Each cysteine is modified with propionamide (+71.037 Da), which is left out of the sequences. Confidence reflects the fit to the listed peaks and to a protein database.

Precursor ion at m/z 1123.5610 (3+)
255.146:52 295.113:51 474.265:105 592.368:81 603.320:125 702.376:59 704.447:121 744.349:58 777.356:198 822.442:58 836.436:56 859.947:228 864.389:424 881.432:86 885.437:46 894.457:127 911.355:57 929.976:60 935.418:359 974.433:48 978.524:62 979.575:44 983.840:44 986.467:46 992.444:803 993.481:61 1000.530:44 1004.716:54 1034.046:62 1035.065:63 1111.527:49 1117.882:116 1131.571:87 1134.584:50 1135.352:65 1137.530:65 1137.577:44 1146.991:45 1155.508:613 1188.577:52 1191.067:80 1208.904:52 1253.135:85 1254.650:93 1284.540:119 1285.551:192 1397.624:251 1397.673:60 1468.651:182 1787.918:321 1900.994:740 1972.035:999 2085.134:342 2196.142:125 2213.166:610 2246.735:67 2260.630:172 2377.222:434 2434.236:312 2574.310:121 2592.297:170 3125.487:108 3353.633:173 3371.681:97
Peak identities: 474.265: y4; 603.320: y5 +E; 777.356: y6 +C; 864.389: y7 +S; 935.418: y8 +A; 992.444: y9 +G; 1155.508: y10 +Y; 1284.540: y11 +E; 1397.624: y12 +L; 1468.651: y13 +A; 704.447: b7; 1787.918: b19; 894.457: b19++; 1900.994: b20 +L; 1972.035: b21 +A; 2085.134: b22 +L; 2377.222: b24 +EY; 2434.236: b25 +G; 1253.135: b26++ +A; 2592.297: b27 +S; 974.433: y9-H2O; 885.437: b19-H2O++; 1034.046: b22-H2O++; 2196.142: b23-H2O; 2574.310: b27-H2O; 1117.882: p-NH3+++
Proposed sequence: VLGAHILGPGAGEMVNEAALALEYGASCEDIAR
Match confidence: good, 90%
Lower-ranked matches: none found
PTMs: only the fixed ones
Monoisotopic mass: 3367.6541 Da
Matched intensity: 68%
Backbone bonds with an ion: 12 of 32
Protein: Dihydrolipoyl dehydrogenase, mitochondrial (DLD, P09622)
Residues: 450-482
Protein's organism: Homo sapiens
Order not fixed by the main ion series: V1-L7, G8-A19, D30-R33

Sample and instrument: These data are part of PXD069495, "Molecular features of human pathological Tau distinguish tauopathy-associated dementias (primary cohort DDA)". Species sampled: Homo sapiens. Recorded for this sample: material: cerebral cortex; clinical group: Alzheimer disease; extract: sarkosyl-insoluble fraction. The proteins underwent trypsin digestion. Run on timsTOF Pro.